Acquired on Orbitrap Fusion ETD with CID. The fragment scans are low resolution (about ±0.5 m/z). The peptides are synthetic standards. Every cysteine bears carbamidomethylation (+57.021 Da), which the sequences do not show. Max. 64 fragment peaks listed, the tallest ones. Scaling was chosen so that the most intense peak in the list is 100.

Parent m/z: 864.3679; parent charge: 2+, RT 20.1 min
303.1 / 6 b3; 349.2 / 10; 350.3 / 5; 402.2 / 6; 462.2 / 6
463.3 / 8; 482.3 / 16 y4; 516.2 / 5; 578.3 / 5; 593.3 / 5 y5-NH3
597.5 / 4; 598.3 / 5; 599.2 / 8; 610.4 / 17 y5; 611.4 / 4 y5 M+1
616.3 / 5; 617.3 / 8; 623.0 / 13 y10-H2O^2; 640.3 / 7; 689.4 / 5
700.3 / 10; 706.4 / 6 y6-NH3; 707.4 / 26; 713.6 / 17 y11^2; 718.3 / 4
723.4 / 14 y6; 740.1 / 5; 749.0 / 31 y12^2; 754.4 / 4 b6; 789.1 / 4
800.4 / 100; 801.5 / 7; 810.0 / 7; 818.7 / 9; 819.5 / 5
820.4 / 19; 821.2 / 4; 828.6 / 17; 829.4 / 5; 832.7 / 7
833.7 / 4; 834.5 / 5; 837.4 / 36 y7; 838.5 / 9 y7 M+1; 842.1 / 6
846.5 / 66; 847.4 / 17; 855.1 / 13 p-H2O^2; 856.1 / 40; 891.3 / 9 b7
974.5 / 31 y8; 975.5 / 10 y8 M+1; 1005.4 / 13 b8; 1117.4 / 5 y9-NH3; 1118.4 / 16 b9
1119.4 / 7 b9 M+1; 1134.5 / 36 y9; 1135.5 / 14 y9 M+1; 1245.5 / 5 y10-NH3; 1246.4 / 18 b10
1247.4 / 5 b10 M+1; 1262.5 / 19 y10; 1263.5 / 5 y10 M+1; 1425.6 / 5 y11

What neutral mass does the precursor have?
In daltons, 1726.721, from (m/z − 1.00728) × 2.

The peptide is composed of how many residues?
14 residues.

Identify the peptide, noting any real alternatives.
ACAYQCHNLQGSYR (confidence 90%)

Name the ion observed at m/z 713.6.
Ion y11^2 is the peak at m/z 713.6: the last 11 residues (YQCHNLQGSYR), charge 2+.

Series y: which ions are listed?
y4, y5, y6, y7, y8, y9, y10, y11 and y12.

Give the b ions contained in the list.
b3, b6, b7, b8, b9 and b10.